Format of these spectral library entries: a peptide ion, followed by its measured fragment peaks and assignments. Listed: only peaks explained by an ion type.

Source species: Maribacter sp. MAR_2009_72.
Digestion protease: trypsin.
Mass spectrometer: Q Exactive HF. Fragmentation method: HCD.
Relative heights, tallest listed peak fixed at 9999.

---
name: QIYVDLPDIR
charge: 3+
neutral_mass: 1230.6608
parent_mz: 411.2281
mzs: [86.097,288.203,250.645,500.282,136.076,403.231,175.119,242.150,378.166,214.155,88.040,388.191,405.214,235.146,263.139,387.204,213.087]
intensities: [9999,6410,2600,2280,1758,1369,1337,1045,948,941,531,483,471,403,395,393,334]
ann: ["imm(L/I)","y2","y4²⁺","y4","imm(Y)","y3","y1","b2","int YVD","a2","imm(D)","b3-NH3","b3","int YV-CO","int YV","b3-H2O","int PD"]
Match confidence: high

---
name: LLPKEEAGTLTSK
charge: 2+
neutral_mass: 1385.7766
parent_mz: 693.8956
mzs: [580.810,129.102,935.466,199.180,226.154,1160.614,532.285,571.804,677.387,234.145,806.424,335.192,227.176,147.113,606.345,1063.559,355.198,637.358,216.134,130.087,917.457]
intensities: [9999,4389,3369,2409,2352,2236,1293,1003,925,878,801,761,704,664,661,625,592,570,549,391,382]
ann: ["y11²⁺","y1-H2O","y9","a2","int PK","y11","y10²⁺","y11-H2O²⁺","y7","y2","y8","y3","b2","y1","y6","y10","int PKE","y12²⁺","y2-H2O","y1-NH3","y9-H2O"]
Match confidence: high

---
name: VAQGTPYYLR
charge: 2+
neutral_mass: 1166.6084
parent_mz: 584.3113
mzs: [711.386,869.448,136.075,101.071,86.097,143.118,171.113,175.119,490.256,356.194,84.045,997.505,200.102,490.751,451.266,812.434,851.441,299.173,980.489,614.327]
intensities: [9999,7211,5995,5229,4523,3916,3374,3278,2734,2578,2239,2081,1760,1505,1396,1332,1179,1047,1046,931]
ann: ["y5","y7","imm(Y)","imm(Q)","imm(L/I)","a2","b2","y1","y8-H2O²⁺","b4","imm(Q-NH3)","y8","int AQ","y8-NH3²⁺","y3","y6","y7-H2O","b3","y8-NH3","y4"]
Match confidence: high